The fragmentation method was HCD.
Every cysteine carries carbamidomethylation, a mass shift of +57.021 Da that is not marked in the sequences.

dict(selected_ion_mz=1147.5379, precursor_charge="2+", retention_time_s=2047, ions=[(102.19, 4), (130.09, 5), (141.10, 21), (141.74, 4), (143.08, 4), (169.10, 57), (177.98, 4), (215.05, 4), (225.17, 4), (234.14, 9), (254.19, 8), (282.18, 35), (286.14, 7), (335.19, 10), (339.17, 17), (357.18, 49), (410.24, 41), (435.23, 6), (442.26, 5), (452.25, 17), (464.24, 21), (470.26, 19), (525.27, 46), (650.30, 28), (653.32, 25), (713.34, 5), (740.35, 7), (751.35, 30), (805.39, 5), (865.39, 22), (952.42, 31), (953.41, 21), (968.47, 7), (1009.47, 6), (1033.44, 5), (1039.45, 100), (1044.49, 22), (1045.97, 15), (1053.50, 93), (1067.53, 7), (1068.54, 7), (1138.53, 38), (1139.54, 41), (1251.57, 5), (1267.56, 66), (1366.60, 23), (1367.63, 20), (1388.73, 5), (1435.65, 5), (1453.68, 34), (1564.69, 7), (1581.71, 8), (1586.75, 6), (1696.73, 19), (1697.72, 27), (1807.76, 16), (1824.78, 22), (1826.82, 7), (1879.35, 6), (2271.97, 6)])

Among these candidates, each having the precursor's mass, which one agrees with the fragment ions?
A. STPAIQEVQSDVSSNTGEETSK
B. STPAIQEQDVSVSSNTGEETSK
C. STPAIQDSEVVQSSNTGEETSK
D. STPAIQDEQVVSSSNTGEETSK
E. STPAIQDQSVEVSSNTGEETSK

Option E. Matched ions (b and y): 15 for A, 15 for B, 16 for C, 16 for D and 19 for E.

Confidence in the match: 0.99
Assigned peaks:
130.09 y1-NH3
141.10 internal PA-CO
169.10 internal PA
234.14 y2
282.18 internal PAI
286.14 b3
335.19 y3
339.17 b4-H2O
357.18 b4
410.24 internal PAIQ
442.26 a5
452.25 b5-H2O
464.24 y4
470.26 b5
525.27 internal PAIQD
650.30 y6
653.32 internal PAIQDQ
713.34 b7
751.35 y7
865.39 y8
952.42 y9
1039.45 y10
1044.49 y20-H2O++
1053.50 y20++
1138.53 y11
1139.54 b11-NH3
1267.56 y12
1435.65 y14-H2O
1453.68 y14
1564.69 y15-NH3
1581.71 y15
1696.73 y16
1697.72 y16 isotope
1807.76 y17-NH3
1824.78 y17